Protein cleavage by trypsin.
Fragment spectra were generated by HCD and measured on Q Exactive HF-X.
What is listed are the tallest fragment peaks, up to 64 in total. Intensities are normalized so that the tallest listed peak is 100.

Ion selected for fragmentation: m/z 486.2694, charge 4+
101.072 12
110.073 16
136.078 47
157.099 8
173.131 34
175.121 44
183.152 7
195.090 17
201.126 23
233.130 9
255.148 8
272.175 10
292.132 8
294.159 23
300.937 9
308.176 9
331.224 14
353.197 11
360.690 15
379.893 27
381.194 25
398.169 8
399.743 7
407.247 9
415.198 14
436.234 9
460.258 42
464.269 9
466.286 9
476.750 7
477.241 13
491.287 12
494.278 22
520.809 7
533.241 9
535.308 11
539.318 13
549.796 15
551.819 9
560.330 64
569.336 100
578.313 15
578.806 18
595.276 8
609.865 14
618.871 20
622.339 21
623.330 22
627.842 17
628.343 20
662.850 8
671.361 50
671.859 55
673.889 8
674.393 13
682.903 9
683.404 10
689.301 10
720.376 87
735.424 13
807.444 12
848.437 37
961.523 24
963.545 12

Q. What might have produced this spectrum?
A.
1. VGGSNYQVPIEVRPDRR, probability 0.99

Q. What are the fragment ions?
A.
  101.072 immonium Q
  136.078 immonium Y
  157.099 b2
  175.121 y1
  331.224 y2
  379.893 y9+++
  398.169 b5-NH3
  399.743 y6++
  415.198 b5
  464.269 y7++
  520.809 y8++
  560.330 y9-H2O++
  569.336 y9++
  609.865 y10-H2O++
  618.871 y10++
  673.889 y11-H2O++
  674.393 y11-NH3++
  682.903 y11++
  683.404 y11++ isotope
  689.301 b7-NH3
Further peaks fit a co-eluting peptide: LSVGHIQPYSTPR [z=3] - b2 201.126, y2 272.175, y4 460.258, b5 494.278, y6 720.376, b7 735.424, y7 848.437, y8 961.523